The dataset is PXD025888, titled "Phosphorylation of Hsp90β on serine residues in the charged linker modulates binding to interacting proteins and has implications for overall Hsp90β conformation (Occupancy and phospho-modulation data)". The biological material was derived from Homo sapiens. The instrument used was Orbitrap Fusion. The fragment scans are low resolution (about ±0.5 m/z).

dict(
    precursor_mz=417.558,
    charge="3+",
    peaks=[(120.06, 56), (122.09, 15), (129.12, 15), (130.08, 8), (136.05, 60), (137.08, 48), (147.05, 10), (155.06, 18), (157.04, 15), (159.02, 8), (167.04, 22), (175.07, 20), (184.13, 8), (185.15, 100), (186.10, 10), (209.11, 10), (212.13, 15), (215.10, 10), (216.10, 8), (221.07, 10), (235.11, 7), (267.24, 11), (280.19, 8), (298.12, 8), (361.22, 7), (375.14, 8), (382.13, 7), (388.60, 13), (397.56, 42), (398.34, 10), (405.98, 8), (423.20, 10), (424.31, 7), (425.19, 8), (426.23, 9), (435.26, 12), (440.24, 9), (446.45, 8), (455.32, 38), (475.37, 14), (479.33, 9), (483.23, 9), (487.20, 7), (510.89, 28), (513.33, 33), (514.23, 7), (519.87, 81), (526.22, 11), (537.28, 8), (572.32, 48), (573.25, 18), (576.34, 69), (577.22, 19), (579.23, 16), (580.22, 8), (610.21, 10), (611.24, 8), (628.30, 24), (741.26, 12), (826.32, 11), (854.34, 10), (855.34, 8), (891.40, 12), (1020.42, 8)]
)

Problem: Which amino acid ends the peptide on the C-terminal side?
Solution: The residue is arginine (R).

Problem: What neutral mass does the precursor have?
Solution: The value is 1249.652 Da, the product of (m/z − 1.00728) and 3.

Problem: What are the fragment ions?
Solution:
185.15 y1 +R[Label:13C(6)15N(4)]
298.12 y2 +L
426.23 y3 +Q
513.33 y4 +S
628.30 y5 +D
397.56 y6^2 +R[Label:13C(6)15N(4)]
455.32 y7^2 +D
519.87 y8^2 +E
576.34 y9^2 +I
167.04 y1-18
280.19 y2-18
446.45 y7-18^2
514.23 y4 isotope

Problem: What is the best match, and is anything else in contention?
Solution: VIEDR[Label:13C(6)15N(4)]DSQLR[Label:13C(6)15N(4)] 99%